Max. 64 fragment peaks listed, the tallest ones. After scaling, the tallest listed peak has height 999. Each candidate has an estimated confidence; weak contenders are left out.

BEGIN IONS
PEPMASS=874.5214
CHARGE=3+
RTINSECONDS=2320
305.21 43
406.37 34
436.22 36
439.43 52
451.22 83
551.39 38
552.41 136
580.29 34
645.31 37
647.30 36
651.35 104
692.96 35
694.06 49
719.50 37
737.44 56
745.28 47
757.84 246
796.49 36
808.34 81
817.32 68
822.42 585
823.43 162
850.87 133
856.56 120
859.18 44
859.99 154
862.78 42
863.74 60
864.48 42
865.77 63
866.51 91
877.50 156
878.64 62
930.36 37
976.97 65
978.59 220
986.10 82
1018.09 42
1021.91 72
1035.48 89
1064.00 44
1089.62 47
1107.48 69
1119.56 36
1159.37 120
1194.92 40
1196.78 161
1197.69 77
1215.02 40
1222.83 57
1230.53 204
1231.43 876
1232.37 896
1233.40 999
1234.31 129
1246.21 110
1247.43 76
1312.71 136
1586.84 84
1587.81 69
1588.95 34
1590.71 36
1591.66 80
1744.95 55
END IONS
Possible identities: {"(tmtpro)-K(tmtpro)ESK(tmtpro)EETPEVTK(tmtpro)": 0.99}
Formula: C91[13C]28H201N19[15N]8O36
Calculated monoisotopic mass: 2620.5430 Da
Mass error: -0.2 ppm
Share of listed intensity explained: 26%
Bonds covered: 8 of 11
Taxon: Homo sapiens
Measured neutral mass: 2620.542 Da
Residues the ladder does not order: S3-E5, P8-E9
Ions assigned: 439.43 -> y5^2+ | 451.22 -> y1 | 552.41 -> y2 | 651.35 -> y3 | 737.44 -> b1 | 757.84 -> b5^2+ | 822.42 -> b6^2+ | 866.51 -> b2 | 877.50 -> y5 | 978.59 -> y6 | 986.10 -> b9^2+ | 1035.48 -> b10^2+ | 1089.62 -> y7-H2O | 1107.48 -> y7 | 1744.95 -> b7

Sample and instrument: Species sampled: Homo sapiens. Sample conditions: strain: neuroblastoma cell line expressing inducible ALK-BirA*; material: cells; extract: streptavidin pull-down of biotinylated proteins. Digestion: trypsin. Peptides were fragmented with CID and the spectra were recorded on Orbitrap Fusion Lumos. Fragment tolerance: 0.5 m/z.